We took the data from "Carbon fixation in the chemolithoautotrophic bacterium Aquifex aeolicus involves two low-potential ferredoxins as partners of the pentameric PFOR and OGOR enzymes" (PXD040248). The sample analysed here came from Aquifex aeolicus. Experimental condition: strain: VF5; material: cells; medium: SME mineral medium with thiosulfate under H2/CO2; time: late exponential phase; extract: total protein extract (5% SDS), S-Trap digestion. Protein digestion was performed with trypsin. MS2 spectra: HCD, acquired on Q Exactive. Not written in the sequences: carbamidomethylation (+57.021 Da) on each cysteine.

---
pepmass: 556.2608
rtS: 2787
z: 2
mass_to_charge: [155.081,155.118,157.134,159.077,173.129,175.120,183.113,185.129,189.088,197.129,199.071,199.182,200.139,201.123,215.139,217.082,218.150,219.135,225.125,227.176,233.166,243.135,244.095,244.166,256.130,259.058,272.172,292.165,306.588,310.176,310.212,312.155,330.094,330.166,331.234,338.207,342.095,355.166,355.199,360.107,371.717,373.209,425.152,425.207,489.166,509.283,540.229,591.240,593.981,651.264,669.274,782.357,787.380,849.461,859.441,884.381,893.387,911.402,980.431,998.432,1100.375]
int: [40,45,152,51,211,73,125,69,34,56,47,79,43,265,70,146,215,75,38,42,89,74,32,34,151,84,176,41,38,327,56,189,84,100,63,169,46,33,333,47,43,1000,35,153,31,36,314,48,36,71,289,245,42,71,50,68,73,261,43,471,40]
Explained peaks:
y2: 310.176
y3: 425.207
y4: 540.229
y5: 669.274
y6: 782.357
y7: 911.402
y8: 998.432
b2: 201.123
b3: 330.166
y2-18: 292.165
y5-18: 651.264
y7-18: 893.387
y8-18: 980.431
b2-18: 183.113
b3-18: 312.155
a2: 173.129
int(SE-28): 189.088
int(SE-18): 199.071
int(EI-28): 215.139
int(SE): 217.082
int(EI-18): 225.125
int(EI): 243.135
int(EN[+0.9840]D-18): 342.095
int(EN[+0.9840]D): 360.107
Proposed peptides: {"LSEIEN[+0.9840]DYK": "very high"}
PTMs: deamidation on N6 | Elemental formula: C48H74N10O20 | Explained intensity: 49% | Cleavages seen: 7 of 8 | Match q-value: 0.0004 | Source protein: Glutamate synthase [NADPH] large chain (gltB, O67512) | Taxon: Aquifex aeolicus | Neutral mass: 1110.507 Da | Residues whose order the peaks leave open: Y8-K9